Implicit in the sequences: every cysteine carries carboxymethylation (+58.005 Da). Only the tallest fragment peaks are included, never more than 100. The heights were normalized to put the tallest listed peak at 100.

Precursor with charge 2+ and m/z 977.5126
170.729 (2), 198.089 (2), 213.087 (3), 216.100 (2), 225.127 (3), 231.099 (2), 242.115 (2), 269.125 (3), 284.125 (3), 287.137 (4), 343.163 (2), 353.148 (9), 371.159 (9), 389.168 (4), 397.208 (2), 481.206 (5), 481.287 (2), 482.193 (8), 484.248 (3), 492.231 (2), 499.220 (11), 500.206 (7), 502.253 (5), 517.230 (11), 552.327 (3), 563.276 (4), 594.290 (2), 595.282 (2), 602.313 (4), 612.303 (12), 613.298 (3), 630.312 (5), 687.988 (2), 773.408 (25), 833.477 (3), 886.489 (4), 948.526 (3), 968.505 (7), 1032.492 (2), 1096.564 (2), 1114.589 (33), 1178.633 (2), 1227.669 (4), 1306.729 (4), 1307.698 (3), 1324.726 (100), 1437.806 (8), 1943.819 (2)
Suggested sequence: QSATEIPLPMLPLADTEK (0.99)
Formula: C86H144N20O29S
Monoisotopic mass: 1953.0129 Da
Matched intensity: 79%
Bond coverage: 10 of 17
Species: Mus musculus
Precursor neutral mass: 1953.011 Da
Annotation:
- 198.089: b2-H2O
- 213.087: int(TE-H2O)
- 216.100: b2
- 231.099: int(TE)
- 269.125: b3-H2O
- 287.137: b3
- 371.159: b4-NH3
- 389.168: int(SATE)
- 397.208: int(PLAD)
- 492.231: y4
- 499.220: b5-H2O
- 500.206: b5-NH3
- 517.230: b5
- 552.327: int(PLPML)
- 563.276: y5
- 612.303: b6-H2O
- 630.312: b6
- 773.408: y7
- 886.489: y8
- 968.505: precursor-H2O(2+)
- 1096.564: y10-H2O
- 1114.589: y10
- 1227.669: y11
- 1306.729: y12-H2O
- 1307.698: y12-NH3
- 1324.726: y12
- 1437.806: y13

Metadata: The sample material stems from Mus musculus. Conditions of this sample: material: CD4+ T cells. Proteolysis: trypsin. Instrument of acquisition: Orbitrap Fusion.